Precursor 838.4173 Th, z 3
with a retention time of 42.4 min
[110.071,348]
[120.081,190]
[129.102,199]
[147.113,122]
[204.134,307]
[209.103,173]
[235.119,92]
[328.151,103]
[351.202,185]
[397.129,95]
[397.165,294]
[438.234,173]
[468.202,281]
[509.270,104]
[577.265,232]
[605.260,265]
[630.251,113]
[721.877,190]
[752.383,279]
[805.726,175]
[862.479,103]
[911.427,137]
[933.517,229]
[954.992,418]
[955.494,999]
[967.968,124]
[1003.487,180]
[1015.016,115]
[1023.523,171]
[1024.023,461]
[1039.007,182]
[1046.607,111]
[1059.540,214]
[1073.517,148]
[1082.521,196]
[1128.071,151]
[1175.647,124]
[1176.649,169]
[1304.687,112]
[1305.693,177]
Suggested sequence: VC(+57.02)HAHPTLSEAFREANLAASFGK
Reliability: probable
PTMs: carbamidomethylation on C2
Chemical formula: C110H169N33O33S
Calculated monoisotopic mass: 2512.2281 Da
Intensity explained: 42%
Bonds covered: 8 of 22
Protein's organism: Homo sapiens
Stretches of unproven order: V1-H3, P6-A18
Interpreted peaks:
954.992  y18(2+)
110.071  imm H
204.134  y2
397.165  b3
468.202  b4
605.260  b5
577.265  a5
129.102  y1-18
120.081  imm F
351.202  y3
438.234  y4
1023.523  y19(2+)
1073.517  b20-17(2+)
147.113  y1
1015.016  y19-17(2+)
509.270  y5

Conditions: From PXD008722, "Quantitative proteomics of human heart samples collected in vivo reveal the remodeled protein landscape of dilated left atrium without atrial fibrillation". The sample originates from Homo sapiens. The sample: material: right atrium biopsy; clinical group: mitral valve regurgitation; fraction: 5. Proteins were proteolysed with trypsin. MS2 spectra: HCD, acquired on Q Exactive.